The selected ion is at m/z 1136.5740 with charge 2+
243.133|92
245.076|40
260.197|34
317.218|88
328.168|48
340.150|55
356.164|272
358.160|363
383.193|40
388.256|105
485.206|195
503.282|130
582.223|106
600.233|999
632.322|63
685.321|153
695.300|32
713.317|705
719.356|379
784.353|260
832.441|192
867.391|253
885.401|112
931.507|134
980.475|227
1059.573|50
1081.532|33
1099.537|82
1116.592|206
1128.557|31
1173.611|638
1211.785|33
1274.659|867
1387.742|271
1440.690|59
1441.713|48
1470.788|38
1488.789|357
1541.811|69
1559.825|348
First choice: (-17.03)-QMLEDIATLTGGQVISEDAGLK (very strong)
Modified residues: cyclisation to pyroglutamate on the N-terminus | Calculated monoisotopic mass: 2271.1304 Da | Precursor mass error: +1.3 ppm | Explained intensity: 98% | Bonds covered: 18 of 21 | Protein match: Chaperonin GroEL 1 (groEL1, Q05972) | Location: 286-307 | Protein's organism: Synechocystis sp. | Order taken from the database: Q1-L3, L21-K22
Peaks accounted for:
  243.133 int(LE)
  245.076 int(ED)
  260.197 y2
  317.218 y3
  328.168 a3
  340.150 int(LED-H2O)
  356.164 b3
  358.160 int(LED)
  388.256 y4
  485.206 b4
  503.282 y5
  582.223 b5-H2O
  600.233 b5
  632.322 y6
  685.321 a6
  695.300 b6-H2O
  713.317 b6
  719.356 y7
  784.353 b7
  832.441 y8
  867.391 b8-H2O
  885.401 b8
  931.507 y9
  980.475 b9-H2O
  1059.573 y10
  1081.532 b10-H2O
  1099.537 b10
  1116.592 y11
  1173.611 y12
  1274.659 y13
  1387.742 y14
  1440.690 b14
  1470.788 y15-H2O
  1488.789 y15
  1541.811 y16-H2O
  1559.825 y16

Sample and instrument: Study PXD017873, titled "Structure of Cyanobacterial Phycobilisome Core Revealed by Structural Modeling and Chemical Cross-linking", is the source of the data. Source species: Synechocystis sp. PCC 6803 substr. GT-S. The sample was digested using trypsin. Mass spectrometer used: Q Exactive HF.